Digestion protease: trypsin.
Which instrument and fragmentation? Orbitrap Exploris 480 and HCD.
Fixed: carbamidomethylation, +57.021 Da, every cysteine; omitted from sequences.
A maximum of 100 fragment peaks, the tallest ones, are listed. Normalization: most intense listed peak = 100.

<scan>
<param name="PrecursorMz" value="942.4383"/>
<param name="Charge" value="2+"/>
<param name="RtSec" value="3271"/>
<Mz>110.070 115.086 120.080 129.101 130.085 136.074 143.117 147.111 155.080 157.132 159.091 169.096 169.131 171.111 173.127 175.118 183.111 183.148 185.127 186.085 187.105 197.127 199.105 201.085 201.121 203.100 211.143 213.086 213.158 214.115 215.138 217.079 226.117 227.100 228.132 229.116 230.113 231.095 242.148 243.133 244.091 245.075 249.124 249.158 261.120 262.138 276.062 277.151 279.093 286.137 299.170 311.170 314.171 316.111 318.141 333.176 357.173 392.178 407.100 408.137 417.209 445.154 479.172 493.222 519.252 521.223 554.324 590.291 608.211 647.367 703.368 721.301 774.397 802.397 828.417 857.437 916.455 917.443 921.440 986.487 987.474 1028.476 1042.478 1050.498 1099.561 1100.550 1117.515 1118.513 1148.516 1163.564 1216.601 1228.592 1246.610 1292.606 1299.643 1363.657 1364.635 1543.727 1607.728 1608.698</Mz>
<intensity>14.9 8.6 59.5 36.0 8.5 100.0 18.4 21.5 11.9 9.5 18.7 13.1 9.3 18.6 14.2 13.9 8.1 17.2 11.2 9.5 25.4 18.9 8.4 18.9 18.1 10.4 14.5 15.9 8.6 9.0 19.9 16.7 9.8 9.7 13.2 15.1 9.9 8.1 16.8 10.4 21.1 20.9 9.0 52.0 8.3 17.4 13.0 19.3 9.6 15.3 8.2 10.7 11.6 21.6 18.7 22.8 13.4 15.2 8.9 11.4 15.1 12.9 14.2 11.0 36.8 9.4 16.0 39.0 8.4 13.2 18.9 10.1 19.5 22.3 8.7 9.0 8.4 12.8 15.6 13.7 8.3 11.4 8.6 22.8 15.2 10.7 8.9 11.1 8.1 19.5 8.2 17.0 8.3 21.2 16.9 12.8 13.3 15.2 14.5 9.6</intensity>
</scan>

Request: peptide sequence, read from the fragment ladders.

At charge 2+, a precursor m/z of 942.4383 gives a neutral mass of 1882.862 Da.

y fragments, read from the C-terminus, starting with one water and one proton (19.018):
y1 147.111: +128.093 = K
y2 262.138: +115.027 = D
y3 333.176: +71.038 = A
y4 519.252: +186.076 = W
y5 590.291: +71.039 = A
y6 703.368: +113.077 = L/I
y7 774.397: +71.029 = A
y8 921.440: +147.043 = M(+15.99)
y9 1050.498: +129.058 = E
y10 1163.564: +113.066 = L/I
y11 1292.606: +129.042 = E
y12 1363.657: +71.051 = A
y14 1607.728: +244.071 = maybe D + E, or M(+15.99) + P; order not shown
How far from the last y ion to MH+? 276.14 = maybe L/I + Y; order not shown

b series, N-terminal end first, starting from the mass of a proton (1.007):
b2 277.151: +276.144 = maybe L/I + Y; order not shown
b3 392.178: +115.027 = D
b4 521.223: +129.045 = E
b6 721.301: +200.078 = maybe A + E; order not shown

The steps fix (276.144 Da)DEAELEM[Oxidation]ALAWADK, where a mass stands for residues that they leave open. L is written for L/I.

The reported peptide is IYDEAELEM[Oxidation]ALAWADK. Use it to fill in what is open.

IY accounts for the 276.144 gap (calc. 276.147).
Whole peptide: calculated 1882.866 Da, measured 1882.862.

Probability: 99%
Assignments: y_1-H2O+ at 129.10, y_1-NH3+ at 130.09, imm. Y at 136.07, y_1+ at 147.11, imm. W at 159.09, a_2+ at 249.16, y_2+ at 262.14, b_2+ at 277.15, AEL internal at 314.17, DEA internal at 316.11, y_3+ at 333.18, b_3+ at 392.18, YDE internal at 408.14, DEAE internal at 445.15, YDEA internal at 479.17, a_4+ at 493.22, y_4+ at 519.25, b_4+ at 521.22, y_5+ at 590.29, y_6+ at 703.37, b_6+ at 721.30, y_7+ at 774.40, y_8+ at 921.44, y_9-CH4SO+ at 986.49, y_9+ at 1050.50, y_10+ at 1163.56, y_11+ at 1292.61, y_12-CH4SO+ at 1299.64, y_12+ at 1363.66, y_14+ at 1607.73